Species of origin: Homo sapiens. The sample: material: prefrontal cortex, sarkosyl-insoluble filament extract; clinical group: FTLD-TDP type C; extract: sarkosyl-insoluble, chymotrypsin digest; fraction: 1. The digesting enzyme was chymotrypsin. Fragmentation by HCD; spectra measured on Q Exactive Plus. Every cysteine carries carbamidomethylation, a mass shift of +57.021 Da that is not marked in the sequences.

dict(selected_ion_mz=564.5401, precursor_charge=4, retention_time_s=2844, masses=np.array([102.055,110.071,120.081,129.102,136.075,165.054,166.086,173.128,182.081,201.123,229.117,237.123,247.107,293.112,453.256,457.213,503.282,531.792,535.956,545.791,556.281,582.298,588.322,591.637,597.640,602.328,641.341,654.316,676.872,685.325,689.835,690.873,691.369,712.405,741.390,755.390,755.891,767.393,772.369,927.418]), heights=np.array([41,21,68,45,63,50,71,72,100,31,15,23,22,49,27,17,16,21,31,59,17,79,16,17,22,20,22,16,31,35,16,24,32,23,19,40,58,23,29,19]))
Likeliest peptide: RGKELQPGSHIQSDKEIDAF (confidence 90%)
Mods: none
Molecular formula: C97H155N29O33
Explained intensity: 31%
Cleavages seen: 7 of 19
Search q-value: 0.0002
Protein match: Choline dehydrogenase, mitochondrial (CHDH, Q8NE62)
Measured neutral mass: 2254.131 Da
Order taken from the database: R1-Q6, P7-H10, Q12-D14, K15-E16, I17-D18
Ions assigned: [(102.06, "imm(E)"), (110.07, "imm(H)"), (120.08, "imm(F)"), (166.09, "y1"), (237.12, "y2"), (453.26, "b4-18"), (545.79, "b10^2"), (597.64, "b16^3"), (602.33, "b11^2"), (712.41, "b6"), (767.39, "b14^2"), (772.37, "y14^2")]